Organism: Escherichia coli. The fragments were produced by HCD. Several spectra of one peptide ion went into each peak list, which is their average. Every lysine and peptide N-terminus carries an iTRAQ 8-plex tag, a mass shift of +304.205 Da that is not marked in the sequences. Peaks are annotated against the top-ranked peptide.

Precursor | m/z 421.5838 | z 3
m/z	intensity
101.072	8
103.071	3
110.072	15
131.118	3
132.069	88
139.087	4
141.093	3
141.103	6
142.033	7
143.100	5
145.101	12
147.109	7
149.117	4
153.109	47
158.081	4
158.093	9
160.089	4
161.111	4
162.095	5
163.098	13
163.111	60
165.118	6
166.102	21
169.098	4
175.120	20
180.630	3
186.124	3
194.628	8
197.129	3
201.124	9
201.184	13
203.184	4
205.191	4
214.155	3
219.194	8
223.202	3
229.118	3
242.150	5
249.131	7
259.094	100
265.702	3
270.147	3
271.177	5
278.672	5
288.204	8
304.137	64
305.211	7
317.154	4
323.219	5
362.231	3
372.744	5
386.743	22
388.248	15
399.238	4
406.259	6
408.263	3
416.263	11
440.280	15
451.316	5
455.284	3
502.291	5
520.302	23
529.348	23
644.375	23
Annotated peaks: 175.120 = y1, 288.204 = y2, 416.263 = y3, 529.348 = y4, 644.375 = y5, 406.259 = b1, 520.302 = b2, 158.093 = y1-NH3, 271.177 = y2-NH3, 399.238 = y3-NH3, 502.291 = b2-H2O, 101.072 = imm Q, 305.211 = whole tag
Leading candidate: TNVDLQIR
How sure: 99%
Not ruled out: nothing close
Calculated monoisotopic mass: 1261.7297 Da
Bond coverage: 7 of 7